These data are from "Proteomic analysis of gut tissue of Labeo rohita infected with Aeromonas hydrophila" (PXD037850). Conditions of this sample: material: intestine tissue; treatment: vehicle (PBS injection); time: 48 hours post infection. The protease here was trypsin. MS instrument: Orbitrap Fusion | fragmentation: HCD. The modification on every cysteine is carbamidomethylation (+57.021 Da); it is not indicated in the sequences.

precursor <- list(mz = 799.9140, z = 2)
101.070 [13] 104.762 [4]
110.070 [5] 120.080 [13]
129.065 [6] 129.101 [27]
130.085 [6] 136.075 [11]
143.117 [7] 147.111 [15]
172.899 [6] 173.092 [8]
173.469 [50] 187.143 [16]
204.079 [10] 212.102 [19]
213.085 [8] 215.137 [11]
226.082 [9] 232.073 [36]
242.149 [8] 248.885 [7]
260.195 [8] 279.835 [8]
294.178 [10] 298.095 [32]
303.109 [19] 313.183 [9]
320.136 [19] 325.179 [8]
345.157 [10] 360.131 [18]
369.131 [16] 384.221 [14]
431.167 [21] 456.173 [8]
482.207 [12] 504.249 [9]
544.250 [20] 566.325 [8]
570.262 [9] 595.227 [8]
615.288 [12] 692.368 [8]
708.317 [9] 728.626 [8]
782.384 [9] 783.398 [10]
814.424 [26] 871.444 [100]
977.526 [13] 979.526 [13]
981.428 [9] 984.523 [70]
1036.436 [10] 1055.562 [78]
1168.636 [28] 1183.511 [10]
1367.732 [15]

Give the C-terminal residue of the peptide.
K (lysine).

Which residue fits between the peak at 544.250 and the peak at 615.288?
The gap comes to 71.038. The residue that fits is alanine (A), residue mass 71.037.

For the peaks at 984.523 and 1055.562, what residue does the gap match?
The difference is 71.039, which corresponds to alanine (A), residue mass 71.037.

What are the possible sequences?
1) ACAQLALGPDNEVLK | 0.99

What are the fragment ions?
immonium Q at 101.070 | y(1)-H2O at 129.101 | y(1)-NH3 at 130.085 | y(1) at 147.111 | a(2) at 204.079 | int PD at 213.085 | b(2) at 232.073 | int QL at 242.149 | y(2) at 260.195 | b(3) at 303.109 | int AQL at 313.183 | int CAQ at 360.131 | int AQLA at 384.221 | b(4) at 431.167 | b(5) at 544.250 | b(6) at 615.288 | y(7) at 814.424 | y(8) at 871.444 | y(9) at 984.523 | y(10) at 1055.562 | y(11) at 1168.636 | y(13) at 1367.732

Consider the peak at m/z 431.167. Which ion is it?
The ion b(4) accounts for m/z 431.167: the first 4 residues (ACAQ), charge 1+.

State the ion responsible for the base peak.
m/z 871.444 is assigned as y(8), that is, the last 8 residues (GPDNEVLK), charge 1+.

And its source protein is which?
Aspartate aminotransferase, mitochondrial (H4Q32_013852, A0ABQ8LSF5), residues 87 to 101; number of other genes with the same peptide: 1.